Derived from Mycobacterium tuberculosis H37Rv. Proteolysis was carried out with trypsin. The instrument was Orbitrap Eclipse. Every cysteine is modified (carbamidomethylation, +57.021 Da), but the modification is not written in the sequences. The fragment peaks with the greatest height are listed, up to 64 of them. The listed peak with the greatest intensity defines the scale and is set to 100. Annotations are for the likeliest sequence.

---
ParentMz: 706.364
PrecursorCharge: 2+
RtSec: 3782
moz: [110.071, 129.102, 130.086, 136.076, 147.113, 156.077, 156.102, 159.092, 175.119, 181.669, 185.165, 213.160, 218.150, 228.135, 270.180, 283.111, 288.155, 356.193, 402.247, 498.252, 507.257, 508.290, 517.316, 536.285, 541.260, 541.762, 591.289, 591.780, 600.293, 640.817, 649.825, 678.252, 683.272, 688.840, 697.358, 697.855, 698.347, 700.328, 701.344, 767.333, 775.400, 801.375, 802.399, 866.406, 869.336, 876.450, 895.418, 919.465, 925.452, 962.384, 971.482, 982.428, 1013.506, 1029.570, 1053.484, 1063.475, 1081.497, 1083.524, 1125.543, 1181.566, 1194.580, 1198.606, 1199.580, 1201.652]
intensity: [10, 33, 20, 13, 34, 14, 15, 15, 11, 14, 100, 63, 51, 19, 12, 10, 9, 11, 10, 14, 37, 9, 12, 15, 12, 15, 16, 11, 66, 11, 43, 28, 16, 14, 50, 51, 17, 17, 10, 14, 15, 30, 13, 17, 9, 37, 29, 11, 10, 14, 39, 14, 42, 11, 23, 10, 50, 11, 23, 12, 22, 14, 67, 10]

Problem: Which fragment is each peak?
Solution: 147.113 (y(1) +K), 218.150 (y(2) +A), 517.316 (y(4) +WL), 775.400 (y(6) +EE), 876.450 (y(7) +T), 1013.506 (y(8) +H), 507.257 (y(8)++), 1199.580 (y(10) +GE), 600.293 (y(10)++), 649.825 (y(11)++ +V), 213.160 (b(2) +LV), 270.180 (b(3) +G), 536.285 (b(5) +EH), 895.418 (b(8) +TEE), 1081.497 (b(9) +W), 1194.580 (b(10) +L), 129.102 (y(1)-H2O), 130.086 (y(1)-NH3), 498.252 (y(8)-H2O++), 1181.566 (y(10)-H2O), 591.289 (y(10)-H2O++), 591.780 (y(10)-NH3++), 640.817 (y(11)-H2O++), 185.165 (a(2)), 508.290 (a(5)), 697.358 (parent-H2O++), 697.855 (parent-NH3++), 110.071 (imm(H)), 159.092 (imm(W))

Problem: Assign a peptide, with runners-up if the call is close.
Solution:
#1 LVGEHTEEWLAK, 99%